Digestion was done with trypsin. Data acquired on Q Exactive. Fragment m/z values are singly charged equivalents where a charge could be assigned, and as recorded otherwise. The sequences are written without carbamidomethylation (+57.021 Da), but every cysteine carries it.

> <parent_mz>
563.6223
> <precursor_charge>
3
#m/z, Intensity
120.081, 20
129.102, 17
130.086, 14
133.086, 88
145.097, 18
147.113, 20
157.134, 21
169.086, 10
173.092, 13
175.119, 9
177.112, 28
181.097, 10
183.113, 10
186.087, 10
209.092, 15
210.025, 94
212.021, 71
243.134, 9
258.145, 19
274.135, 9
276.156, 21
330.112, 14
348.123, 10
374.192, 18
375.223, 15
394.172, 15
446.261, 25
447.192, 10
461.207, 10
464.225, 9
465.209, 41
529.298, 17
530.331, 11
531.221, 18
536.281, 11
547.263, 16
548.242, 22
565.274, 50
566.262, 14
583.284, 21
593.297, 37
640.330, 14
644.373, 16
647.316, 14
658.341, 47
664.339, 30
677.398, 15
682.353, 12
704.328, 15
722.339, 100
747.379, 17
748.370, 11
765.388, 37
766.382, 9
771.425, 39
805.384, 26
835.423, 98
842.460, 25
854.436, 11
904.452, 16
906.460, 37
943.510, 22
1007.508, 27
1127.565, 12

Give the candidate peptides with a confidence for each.
1) QPANATVTAIEM(+15.99)AVEK | confident

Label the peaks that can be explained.
| m/z | ion |
|---|---|
| 147.113 | y1 |
| 276.156 | y2 |
| 375.223 | y3 |
| 446.261 | y4 |
| 593.297 | y5 |
| 722.339 | y6 |
| 835.423 | y7 |
| 906.460 | y8 |
| 1007.508 | y9 |
| 583.284 | b6 |
| 682.353 | b7 |
| 854.436 | b9 |
| 129.102 | y1-H2O |
| 130.086 | y1-NH3 |
| 258.145 | y2-H2O |
| 529.298 | y5-CH4SO |
| 658.341 | y6-CH4SO |
| 704.328 | y6-H2O |
| 771.425 | y7-CH4SO |
| 842.460 | y8-CH4SO |
| 943.510 | y9-CH4SO |
| 209.092 | b2-NH3 |
| 394.172 | b4-NH3 |
| 464.225 | b5-H2O |
| 465.209 | b5-NH3 |
| 565.274 | b6-H2O |
| 566.262 | b6-NH3 |
| 664.339 | b7-H2O |
| 765.388 | b8-H2O |
| 145.097 | int. AT-CO |
| 173.092 | int. AT |
| 186.087 | int. AN |
| 243.134 | int. IE |
| 330.112 | int. EM(+15.99)A-H2O |
| 348.123 | int. EM(+15.99)A |
| 447.192 | int. EM(+15.99)AV |
| 461.207 | int. AIEM(+15.99) |

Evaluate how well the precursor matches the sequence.
Against the calculated m/z of 563.6223, the error is 0.0 ppm.

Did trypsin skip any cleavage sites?
The peptide contains none.

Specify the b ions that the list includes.
b6, b7 and b9.